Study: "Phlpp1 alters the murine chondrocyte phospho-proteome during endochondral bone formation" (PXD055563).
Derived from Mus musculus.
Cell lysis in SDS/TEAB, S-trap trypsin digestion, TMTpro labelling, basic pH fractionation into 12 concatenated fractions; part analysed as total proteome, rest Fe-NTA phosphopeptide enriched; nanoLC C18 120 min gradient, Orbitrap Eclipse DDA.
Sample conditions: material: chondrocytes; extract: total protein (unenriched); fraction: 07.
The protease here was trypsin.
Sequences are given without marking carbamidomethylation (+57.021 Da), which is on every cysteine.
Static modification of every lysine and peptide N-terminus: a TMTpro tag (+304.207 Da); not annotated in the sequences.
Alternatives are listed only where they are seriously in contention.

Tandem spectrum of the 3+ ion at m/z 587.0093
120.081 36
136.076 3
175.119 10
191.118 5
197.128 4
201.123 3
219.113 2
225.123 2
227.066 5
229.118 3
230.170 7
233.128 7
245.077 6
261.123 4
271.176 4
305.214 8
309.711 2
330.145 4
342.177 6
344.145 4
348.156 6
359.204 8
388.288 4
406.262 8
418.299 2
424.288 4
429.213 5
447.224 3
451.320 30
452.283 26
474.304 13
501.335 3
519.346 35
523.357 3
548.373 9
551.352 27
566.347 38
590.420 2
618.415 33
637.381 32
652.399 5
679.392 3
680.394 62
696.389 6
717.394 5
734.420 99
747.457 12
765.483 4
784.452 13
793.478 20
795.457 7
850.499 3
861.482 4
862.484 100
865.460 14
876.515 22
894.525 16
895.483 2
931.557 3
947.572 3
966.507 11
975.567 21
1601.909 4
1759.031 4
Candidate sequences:
1. TLVEDLFADK	0.99
Modified residues: only the fixed ones
Chemical formula: C68[13C]14H133N13[15N]4O24
Calculated mass: 1758.0060 Da
Mass error: +0.0 ppm
Bond coverage: 9 of 9
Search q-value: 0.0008
Neutral mass: 1758.006 Da
Assigned peaks:
120.081 36 Imm-F
136.076 3 ?
175.119 10 ?
191.118 5 internal-FA-CO
197.128 4 ?
201.123 3 internal-VE-CO
219.113 2 internal-FA
225.123 2 ?
227.066 5 internal-ED-H2O
229.118 3 internal-VE
230.170 7 ?
233.128 7 ?
245.077 6 internal-ED
261.123 4 ?
271.176 4 ?
305.214 8 intact tag
309.711 2 ?
330.145 4 ?
342.177 6 ?
344.145 4 internal-VED
348.156 6 ?
359.204 8 ?
388.288 4 ?
406.262 8 b1
418.299 2 ?
424.288 4 ?
429.213 5 ?
447.224 3 internal-DLFA
451.320 30 y1
452.283 26 ?
474.304 13 ?
501.335 3 b2-H2O
519.346 35 b2
523.357 3 ?
548.373 9 ?
551.352 27 ?
566.347 38 y2
590.420 2 a3
618.415 33 b3
637.381 32 y3
652.399 5 ?
679.392 3 ?
680.394 62 ?
696.389 6 ?
717.394 5 ?
734.420 99 ?
747.457 12 b4
765.483 4 ?
784.452 13 y4
793.478 20 ?
795.457 7 ?
850.499 3 ?
861.482 4 ?
862.484 100 b5
865.460 14 ?
876.515 22 ?
894.525 16 ?
895.483 2 ?
931.557 3 ?
947.572 3 a6
966.507 11 ?
975.567 21 b6
1601.909 4 ?
1759.031 4 ?